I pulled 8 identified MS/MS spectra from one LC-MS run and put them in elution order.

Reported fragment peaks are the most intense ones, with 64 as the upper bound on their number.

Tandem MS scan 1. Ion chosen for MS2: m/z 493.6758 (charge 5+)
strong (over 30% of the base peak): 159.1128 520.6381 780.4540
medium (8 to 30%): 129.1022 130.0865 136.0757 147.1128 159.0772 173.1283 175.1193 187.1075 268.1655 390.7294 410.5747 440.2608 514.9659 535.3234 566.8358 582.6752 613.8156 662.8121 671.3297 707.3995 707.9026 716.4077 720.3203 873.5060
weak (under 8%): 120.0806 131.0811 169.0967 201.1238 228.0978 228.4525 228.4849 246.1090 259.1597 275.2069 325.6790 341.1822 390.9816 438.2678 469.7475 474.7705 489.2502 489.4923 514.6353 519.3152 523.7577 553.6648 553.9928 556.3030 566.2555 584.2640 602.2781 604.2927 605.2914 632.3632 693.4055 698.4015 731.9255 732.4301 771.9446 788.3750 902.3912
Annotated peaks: {"y1 +K": 147.1128, "y9^2+": 519.3152, "y11^2+ +PE": 632.3632, "y13^2+ +AK": 731.9255, "y14^2+ +P": 780.4540, "y14^3+": 520.6381, "y15^3+ +V": 553.6648, "y16^2+ +S": 873.5060, "y16^3+": 582.6752, "b2 +TG": 159.0772, "b3 +S": 246.1090, "y1-H2O": 129.1022, "y1-NH3": 130.0865, "y7-H2O": 707.3995, "y14-NH3^2+": 771.9446, "b3-H2O": 228.0978, "b4-H2O": 341.1822, "b7-H2O": 602.2781, "b9-H2O": 788.3750, "a2": 131.0811, "int(SV-CO)": 159.1128, "int(PA)": 169.0967, "int(SI-CO)": 173.1283, "int(SV)": 187.1075, "int(SI)": 201.1238, "int(VPA)": 268.1655, "y13^2+ isotope": 732.4301}
ID: TGSISSSVSVPAKPERRPSLPPSK, probability 90%
Modifications: none; Elemental formula: C106H182N32O35; Bond coverage: 9 of 23; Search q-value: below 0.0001; Precursor neutral mass: 2463.343 Da; Order not fixed by the main ion series: T1-G2, I4-V8, A12-K13, P14-E15, R16-S23

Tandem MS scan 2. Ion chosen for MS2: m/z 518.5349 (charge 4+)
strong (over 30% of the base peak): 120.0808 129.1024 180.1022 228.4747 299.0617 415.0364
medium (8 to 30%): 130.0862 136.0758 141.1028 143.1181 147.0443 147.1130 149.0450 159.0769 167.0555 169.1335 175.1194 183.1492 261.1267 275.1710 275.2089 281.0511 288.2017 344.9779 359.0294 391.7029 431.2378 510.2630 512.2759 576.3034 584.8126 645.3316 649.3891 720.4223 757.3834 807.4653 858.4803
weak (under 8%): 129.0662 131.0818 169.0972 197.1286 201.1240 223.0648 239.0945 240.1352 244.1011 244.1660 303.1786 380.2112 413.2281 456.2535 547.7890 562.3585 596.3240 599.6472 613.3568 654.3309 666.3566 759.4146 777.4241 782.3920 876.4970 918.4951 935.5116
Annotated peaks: {"y1 +K": 147.1130, "y2 +K": 275.2089, "y5 +STV": 562.3585, "y6 +S": 649.3891, "y7 +A": 720.4223, "y8 +S": 807.4653, "y9 +Q": 935.5116, "b2 +IM[+15.9949]": 261.1267, "y1-H2O": 129.1024, "y1-NH3": 130.0862, "y9-NH3": 918.4951, "b2-CH4SO": 197.1286, "b9-H2O^2+": 510.2630}
ID: IM[+15.9949]PIQHTLSVQSASSTVKK, probability 90%
Modifications: oxidation on M2; Elemental formula: C89H155N25O29S; Bond coverage: 8 of 18; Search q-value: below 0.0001; Precursor neutral mass: 2070.110 Da; Order not fixed by the main ion series: I1-M2, P3-V10, S15-V17

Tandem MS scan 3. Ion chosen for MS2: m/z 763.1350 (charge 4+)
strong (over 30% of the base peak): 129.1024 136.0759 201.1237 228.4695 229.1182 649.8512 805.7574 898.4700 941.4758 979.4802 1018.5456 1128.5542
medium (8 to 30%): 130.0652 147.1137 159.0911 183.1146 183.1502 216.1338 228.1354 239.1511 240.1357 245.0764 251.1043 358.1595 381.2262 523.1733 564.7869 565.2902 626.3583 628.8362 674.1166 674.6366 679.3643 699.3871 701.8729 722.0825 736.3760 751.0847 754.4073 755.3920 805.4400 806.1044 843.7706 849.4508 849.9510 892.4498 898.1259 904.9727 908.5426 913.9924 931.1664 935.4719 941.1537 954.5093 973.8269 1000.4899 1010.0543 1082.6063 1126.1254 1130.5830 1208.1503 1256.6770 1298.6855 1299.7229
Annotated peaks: {"y1 +K": 147.1137, "y4 +HWR": 626.3583, "y5 +E": 755.3920, "y8 +PFE": 1128.5542, "y8^2+": 564.7869, "y9 +K": 1256.6770, "y9^2+": 628.8362, "y13^2+": 849.4508, "y16^2+ +PIQ": 1018.5456, "y16^3+": 679.3643, "y17^2+ +K": 1082.6063, "y18^2+ +S": 1126.1254, "y18^3+": 751.0847, "y19^3+ +Y": 805.4400, "y20^3+ +D": 843.7706, "y21^3+ +Y": 898.1259, "y22^3+ +E": 941.1537, "y23^3+ +D": 979.4802, "b2 +ID": 229.1182, "b3 +E": 358.1595, "y1-H2O": 129.1024, "y14-NH3^2+": 904.9727, "y16-NH3^2+": 1010.0543, "a2": 201.1237, "int(SK)": 216.1338, "int(DE)": 245.0764, "int(YS)": 251.1043, "int(DEYD)": 523.1733, "imm Y": 136.0759, "imm W": 159.0911, "y8^2+ isotope": 565.2902, "y13^2+ isotope": 849.9510}
ID: IDEYDYSKPIQGQQKKPFEEHWRK, probability 99%
Modifications: none; Elemental formula: C139H205N37O41; Bond coverage: 14 of 23; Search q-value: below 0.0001; Precursor neutral mass: 3048.511 Da; Order not fixed by the main ion series: P9-Q11, G12-K15, P17-E19, H21-R23

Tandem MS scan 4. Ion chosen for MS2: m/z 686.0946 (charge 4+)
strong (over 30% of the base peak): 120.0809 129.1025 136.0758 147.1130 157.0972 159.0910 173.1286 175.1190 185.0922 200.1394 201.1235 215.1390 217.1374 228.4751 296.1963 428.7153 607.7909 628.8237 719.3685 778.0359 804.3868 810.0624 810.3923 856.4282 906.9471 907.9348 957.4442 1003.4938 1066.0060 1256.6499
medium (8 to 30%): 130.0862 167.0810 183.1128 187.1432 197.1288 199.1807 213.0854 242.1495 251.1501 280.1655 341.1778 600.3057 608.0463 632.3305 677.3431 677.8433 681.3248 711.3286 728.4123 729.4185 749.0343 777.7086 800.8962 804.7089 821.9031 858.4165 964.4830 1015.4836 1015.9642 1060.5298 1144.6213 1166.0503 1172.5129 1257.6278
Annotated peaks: {"y1 +R": 175.1190, "y5": 632.3305, "y6 +S": 719.3685, "y7 +H": 856.4282, "y7^2+": 428.7153, "y8 +F": 1003.4938, "y10^2+ +PV": 600.3057, "y11 +G": 1256.6499, "y11^2+": 628.8237, "y14^2+ +KTD": 800.8962, "y15^2+ +D": 858.4165, "y16^2+ +P": 906.9471, "y18^2+ +CN": 1015.4836, "y19^2+ +T": 1066.0060, "y21^2+ +SL": 1166.0503, "y21^3+": 777.7086, "y22^3+ +P": 810.0624, "y22^4+": 607.7909, "b2 +LS": 201.1235, "b2-H2O": 183.1128, "b3-H2O": 296.1963, "b13-NH3^2+": 677.3431, "a2": 173.1286, "int(PS-CO)": 157.0972, "int(PS-H2O)": 167.0810, "int(PS)": 185.0922, "int(LT-CO)": 187.1432, "int(PV)": 197.1288, "int(PD)": 213.0854, "int(LT)": 215.1390, "imm F": 120.0809, "y22^4+ isotope": 608.0463, "b13-NH3^2+ isotope": 677.8433, "y21^3+ isotope": 778.0359, "y22^3+ isotope": 810.3923}
ID: LSIPSLTCNPDKTDGPVFHSNTLER, probability 99%
Modifications: none; Elemental formula: C118H189N33O40S; Bond coverage: 15 of 24; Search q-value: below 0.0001; Precursor neutral mass: 2740.349 Da; Order not fixed by the main ion series: L1-S2, S5-L6, C8-N9, K12-D14, P16-V17, N21-E24

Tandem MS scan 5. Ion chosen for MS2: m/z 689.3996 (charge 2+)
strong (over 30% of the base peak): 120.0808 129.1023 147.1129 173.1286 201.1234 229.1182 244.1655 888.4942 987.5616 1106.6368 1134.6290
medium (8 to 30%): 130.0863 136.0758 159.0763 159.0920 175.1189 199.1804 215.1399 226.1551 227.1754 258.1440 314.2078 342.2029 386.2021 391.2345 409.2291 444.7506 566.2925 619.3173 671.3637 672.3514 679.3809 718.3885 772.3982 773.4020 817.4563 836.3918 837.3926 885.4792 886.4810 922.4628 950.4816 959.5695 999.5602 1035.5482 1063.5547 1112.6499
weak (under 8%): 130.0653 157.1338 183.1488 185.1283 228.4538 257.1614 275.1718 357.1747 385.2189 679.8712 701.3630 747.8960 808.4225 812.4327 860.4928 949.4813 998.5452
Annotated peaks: {"y1 +K": 147.1129, "y2 +P": 244.1655, "y3 +F": 391.2345, "b5": 619.3173, "b6 +V": 718.3885, "b7 +V": 817.4563, "b7^2+": 409.2291, "b8 +A": 888.4942, "b8^2+": 444.7506, "b9 +V": 987.5616, "b10 +F": 1134.6290, "y1-H2O": 129.1023, "y1-NH3": 130.0863, "y2-H2O": 226.1551, "b6-NH3": 701.3630, "a8": 860.4928, "a9": 959.5695, "a10": 1106.6368, "imm F": 120.0808, "imm Y": 136.0758}
ID: ARLYDVVAVFPK, probability 98%
Modifications: none; Elemental formula: C66H104N16O16; Bond coverage: 7 of 11; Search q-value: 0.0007; Precursor neutral mass: 1376.785 Da; Order not fixed by the main ion series: A1-D5

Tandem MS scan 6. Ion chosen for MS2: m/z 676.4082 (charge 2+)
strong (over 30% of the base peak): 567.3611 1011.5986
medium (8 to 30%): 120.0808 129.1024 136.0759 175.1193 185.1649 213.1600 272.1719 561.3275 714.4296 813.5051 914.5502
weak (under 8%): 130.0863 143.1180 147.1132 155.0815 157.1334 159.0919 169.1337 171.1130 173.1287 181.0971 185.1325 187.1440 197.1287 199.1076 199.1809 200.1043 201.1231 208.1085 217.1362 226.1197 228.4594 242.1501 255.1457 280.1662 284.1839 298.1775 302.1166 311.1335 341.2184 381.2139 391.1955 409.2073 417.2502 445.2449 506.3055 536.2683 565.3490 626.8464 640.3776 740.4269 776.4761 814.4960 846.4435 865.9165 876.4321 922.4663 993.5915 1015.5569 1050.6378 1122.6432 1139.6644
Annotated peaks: {"y1 +R": 175.1193, "y2 +P": 272.1719, "y5 +PVV": 567.3611, "y6 +F": 714.4296, "y7 +V": 813.5051, "y8 +T": 914.5502, "y9 +P": 1011.5986, "y9^2+": 506.3055, "y10 +Q": 1139.6644, "b2 +VL": 213.1600, "b3 +Q": 341.2184, "y2-NH3": 255.1457, "y9-H2O": 993.5915, "y10-H2O^2+": 561.3275, "a2": 185.1649, "int(PV-CO)": 169.1337, "int(PT-CO)": 171.1130, "int(TV-CO)": 173.1287, "int(PT-H2O)": 181.0971, "int(PV)": 197.1287, "int(PT)": 199.1076, "int(TV)": 201.1231, "int(QP)": 226.1197, "int(LQ)": 242.1501, "int(PTV-H2O)": 280.1662, "int(PTV)": 298.1775, "int(PTVF)": 445.2449, "imm F": 120.0808}
ID: VLQPTVFPVVPR, probability 99%
Modifications: none; Elemental formula: C65H106N16O15; Bond coverage: 8 of 11; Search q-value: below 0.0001; Precursor neutral mass: 1350.802 Da; Order not fixed by the main ion series: V1-L2, P8-V10

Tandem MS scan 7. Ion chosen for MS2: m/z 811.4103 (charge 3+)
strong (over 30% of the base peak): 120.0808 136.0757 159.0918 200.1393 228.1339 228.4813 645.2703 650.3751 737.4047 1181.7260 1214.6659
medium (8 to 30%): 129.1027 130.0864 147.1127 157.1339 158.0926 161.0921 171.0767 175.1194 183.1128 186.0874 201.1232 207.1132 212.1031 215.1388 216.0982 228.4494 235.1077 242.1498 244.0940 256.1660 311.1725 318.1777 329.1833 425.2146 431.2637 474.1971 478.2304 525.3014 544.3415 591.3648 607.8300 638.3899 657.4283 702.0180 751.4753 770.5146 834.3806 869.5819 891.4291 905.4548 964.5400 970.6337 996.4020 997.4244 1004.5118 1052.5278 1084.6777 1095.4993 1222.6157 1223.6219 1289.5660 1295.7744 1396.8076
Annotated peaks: {"y1 +K": 147.1127, "y8": 905.4548, "y9 +V": 1004.5118, "y11 +PL": 1214.6659, "y11^2+": 607.8300, "y20^2+": 1052.5278, "b3 +GAL": 242.1498, "b4 +S": 329.1833, "y1-H2O": 129.1027, "y1-NH3": 130.0864, "b4-H2O": 311.1725, "imm F": 120.0808}
ID: GALSPGGFDDSTLPLVDKSLEGEK, probability 90%
Modifications: none; Elemental formula: C106H170N26O39; Bond coverage: 6 of 23; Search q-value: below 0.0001; Precursor neutral mass: 2431.209 Da; Order not fixed by the main ion series: G1-L3, P5-L13, P14-L15, D17-E23

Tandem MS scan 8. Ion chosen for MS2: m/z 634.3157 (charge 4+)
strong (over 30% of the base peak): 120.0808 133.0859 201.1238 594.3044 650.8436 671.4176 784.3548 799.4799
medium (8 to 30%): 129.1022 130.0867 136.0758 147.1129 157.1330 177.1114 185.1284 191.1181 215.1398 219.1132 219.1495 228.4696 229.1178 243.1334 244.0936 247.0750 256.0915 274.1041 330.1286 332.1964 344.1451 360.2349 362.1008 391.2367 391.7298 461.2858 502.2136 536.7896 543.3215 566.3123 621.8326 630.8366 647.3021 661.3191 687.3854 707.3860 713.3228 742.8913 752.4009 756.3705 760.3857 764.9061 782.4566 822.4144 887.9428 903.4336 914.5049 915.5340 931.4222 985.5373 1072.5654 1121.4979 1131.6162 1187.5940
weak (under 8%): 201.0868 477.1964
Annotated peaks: {"y1 +K": 147.1129, "y3 +GR": 360.2349, "y4 +T": 461.2858, "y6 +PL": 671.4176, "y7 +Q": 799.4799, "y8 +D": 914.5049, "y9 +A": 985.5373, "y10 +S": 1072.5654, "y10^2+": 536.7896, "y11 +D": 1187.5940, "y11^2+": 594.3044, "y12^2+ +L": 650.8436, "y13^2+ +I": 707.3860, "y14^2+ +D": 764.9061, "y15^2+ +D": 822.4144, "y16^2+ +M": 887.9428, "b2 +LA": 185.1284, "b3 +F": 332.1964, "b6 +AEE": 661.3191, "b7 +V": 760.3857, "y1-H2O": 129.1022, "y1-NH3": 130.0867, "y7-NH3": 782.4566, "y7-H2O^2+": 391.2367, "y7-NH3^2+": 391.7298, "a2": 157.1330, "int(AF-CO)": 191.1181, "int(AE)": 201.0868, "int(EV-CO)": 201.1238, "int(LT)": 215.1398, "int(AF)": 219.1132, "int(EV)": 229.1178, "int(DQ)": 244.0936, "int(MD)": 247.0750, "int(DSA-H2O)": 256.0915, "int(DSA)": 274.1041, "int(AEE)": 330.1286, "int(DDI)": 344.1451, "int(MDD)": 362.1008, "int(FAEE)": 477.1964, "imm F": 120.0808}
ID: LAFAEEVMDDILDSADQPLTGRK, probability 99%
Modifications: none; Elemental formula: C109H176N28O39S; Bond coverage: 17 of 22; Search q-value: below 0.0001; Precursor neutral mass: 2533.234 Da; Order not fixed by the main ion series: L1-A2, A4-E6, P18-L19, G21-R22

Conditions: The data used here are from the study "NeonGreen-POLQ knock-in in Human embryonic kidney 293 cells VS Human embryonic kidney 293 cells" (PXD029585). Sample: Homo sapiens. Sample conditions: strain: HEK-293T; material: nuclear extract; extract: mNeonGreen-Trap immunoprecipitation. Enzyme: trypsin. The fragmentation method was HCD, and the measurements were made on Orbitrap Exploris 480.